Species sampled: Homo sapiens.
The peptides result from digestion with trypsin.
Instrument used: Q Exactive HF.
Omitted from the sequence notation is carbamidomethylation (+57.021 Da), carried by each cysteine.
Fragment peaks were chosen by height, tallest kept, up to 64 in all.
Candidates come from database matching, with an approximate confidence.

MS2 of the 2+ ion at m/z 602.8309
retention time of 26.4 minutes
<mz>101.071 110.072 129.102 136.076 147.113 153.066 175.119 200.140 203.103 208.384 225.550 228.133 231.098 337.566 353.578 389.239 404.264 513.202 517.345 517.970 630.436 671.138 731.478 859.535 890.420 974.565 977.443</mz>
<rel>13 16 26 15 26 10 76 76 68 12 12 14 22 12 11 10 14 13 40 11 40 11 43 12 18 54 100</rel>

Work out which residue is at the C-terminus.
It is arginine (R).

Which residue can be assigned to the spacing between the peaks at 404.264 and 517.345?
The spacing of 113.081 matches leucine or isoleucine (L/I), whose residue mass is 113.084.

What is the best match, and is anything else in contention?
TEDQTLITKR
Certainty: very high, 99%
Not ruled out: none

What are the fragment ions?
[(101.071, "immonium Q"), (175.119, "y1"), (203.103, "a2"), (231.098, "b2"), (404.264, "y3"), (517.345, "y4"), (630.436, "y5"), (731.478, "y6"), (859.535, "y7"), (974.565, "y8")]